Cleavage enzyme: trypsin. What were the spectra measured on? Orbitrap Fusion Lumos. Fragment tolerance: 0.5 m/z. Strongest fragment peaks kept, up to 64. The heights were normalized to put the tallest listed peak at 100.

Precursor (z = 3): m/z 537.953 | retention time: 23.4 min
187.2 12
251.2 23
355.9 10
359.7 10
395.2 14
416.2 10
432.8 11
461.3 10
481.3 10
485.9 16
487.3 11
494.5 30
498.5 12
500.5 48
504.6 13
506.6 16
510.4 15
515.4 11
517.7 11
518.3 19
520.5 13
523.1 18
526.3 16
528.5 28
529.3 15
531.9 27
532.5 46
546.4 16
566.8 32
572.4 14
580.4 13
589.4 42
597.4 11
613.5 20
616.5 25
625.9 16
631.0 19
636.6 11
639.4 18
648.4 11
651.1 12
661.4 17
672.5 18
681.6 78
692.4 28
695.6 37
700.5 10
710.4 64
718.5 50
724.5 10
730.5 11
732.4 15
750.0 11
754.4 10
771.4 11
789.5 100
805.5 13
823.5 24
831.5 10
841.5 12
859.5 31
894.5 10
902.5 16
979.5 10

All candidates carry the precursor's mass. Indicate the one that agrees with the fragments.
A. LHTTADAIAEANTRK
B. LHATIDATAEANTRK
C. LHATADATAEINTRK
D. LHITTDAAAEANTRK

The answer is A.

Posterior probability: 99%
Peak identities: 251.2 = b2, 355.9 = b7(2+), 395.2 = y7(2+), 487.3 = y9(2+), 500.5 = y14(3+), 518.3 = y4, 580.4 = y11(2+), 589.4 = y5, 631.0 = y12(2+), 639.4 = b6, 681.6 = y13(2+), 692.4 = b7-H2O, 700.5 = y6-H2O, 710.4 = b7, 718.5 = y6, 724.5 = b14-H2O(2+), 750.0 = y14(2+), 789.5 = y7, 823.5 = b8, 894.5 = b9, 902.5 = y8